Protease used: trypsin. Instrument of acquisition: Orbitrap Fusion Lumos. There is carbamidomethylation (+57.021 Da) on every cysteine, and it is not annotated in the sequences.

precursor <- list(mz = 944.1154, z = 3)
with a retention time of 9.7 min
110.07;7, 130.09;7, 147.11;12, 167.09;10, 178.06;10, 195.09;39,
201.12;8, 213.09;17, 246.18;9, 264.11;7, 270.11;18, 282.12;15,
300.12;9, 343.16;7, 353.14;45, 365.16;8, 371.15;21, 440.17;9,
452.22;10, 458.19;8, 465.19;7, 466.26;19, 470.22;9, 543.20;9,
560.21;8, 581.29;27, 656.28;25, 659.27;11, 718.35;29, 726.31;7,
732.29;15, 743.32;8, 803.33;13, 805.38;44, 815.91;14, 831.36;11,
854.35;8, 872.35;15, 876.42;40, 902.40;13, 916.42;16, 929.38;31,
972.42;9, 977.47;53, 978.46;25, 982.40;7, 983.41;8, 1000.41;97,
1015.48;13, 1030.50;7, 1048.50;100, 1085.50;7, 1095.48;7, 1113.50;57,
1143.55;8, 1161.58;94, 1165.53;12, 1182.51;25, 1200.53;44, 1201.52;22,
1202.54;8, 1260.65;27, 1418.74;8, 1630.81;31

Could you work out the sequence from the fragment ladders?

Precursor record: m/z 944.1154 | charge 3+ | neutral mass 2829.324 Da.

y series, C-terminal end first, starting from the mass of water plus a proton (19.018):
y1 147.11: +128.09 = K
y2 246.18: +99.07 = V
y4 466.26: +220.08 = maybe G + Y; order not shown
y5 581.29: +115.03 = D
y6 718.35: +137.06 = H
y7 805.38: +87.03 = S
y8 876.42: +71.04 = A
y9 977.47: +101.05 = T
y10 1048.50: +71.03 = A
y11 1161.58: +113.08 = L/I
y12 1260.65: +99.07 = V
y(n) 1418.74: +158.09 = residues left unassigned
y(n) 1630.81: +212.07 = maybe D + P; order not shown
Last y -> MH+ (whole peptide): 1199.52 = residues left unassigned

b series | from N-terminus | start H+ (1.007):
b2 195.09: +194.08 = maybe G + H; order not shown
b3 282.12: +87.03 = S
b5 543.20: +261.08 = maybe C(+57.02) + T, or M(+15.99) + N; order not shown
b6 656.28: +113.08 = L/I
b7 743.32: +87.04 = S
b8 872.35: +129.03 = E
b9 929.38: +57.03 = G
b10 1000.41: +71.03 = A
b11 1113.50: +113.09 = L/I
b12 1200.53: +87.03 = S

Reading, N- to C-terminus: [194.08 Da]S[261.08 Da]LSEGALS[212.07 Da][158.09 Da]VLATASHD[220.08 Da]VK (unresolved stretches are given as masses). L stands for leucine or isoleucine, which have the same mass.

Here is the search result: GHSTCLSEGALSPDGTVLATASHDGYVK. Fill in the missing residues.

194.08 Da is GH, whose residues add up to 194.080.
261.08 Da is TC(+57.02), whose residues add up to 261.078.
212.07 Da is PD, whose residues add up to 212.080.
158.09 Da is GT, whose residues add up to 158.069.
220.08 Da is GY, whose residues add up to 220.085.
Peptide mass: 2829.324 Da (calculated).

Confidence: very strong
Peak identities:
H immonium: 110.07
y1-NH3: 130.09
y1: 147.11
a2: 167.09
b2: 195.09
internal LS: 201.12
internal PD: 213.09
y2: 246.18
b3-H2O: 264.11
internal PDG: 270.11
b3: 282.12
internal SPD: 300.12
b4-H2O: 365.16
internal PDGT: 371.15
b9++: 465.19
y4: 466.26
internal PDGTV: 470.22
b5: 543.20
y5: 581.29
b6: 656.28
y6: 718.35
b15-H2O++: 726.31
b7: 743.32
y7: 805.38
y16++: 815.91
b8-H2O: 854.35
b8: 872.35
y8: 876.42
b9: 929.38
a10: 972.42
y9: 977.47
b10-H2O: 982.40
b10-H2O isotope: 983.41
b10: 1000.41
y10-H2O: 1030.50
y10: 1048.50
a11: 1085.50
b11-H2O: 1095.48
b11: 1113.50
y11: 1161.58
b12-H2O: 1182.51
b12: 1200.53
b25-H2O++: 1202.54
y12: 1260.65
y14: 1418.74
y16: 1630.81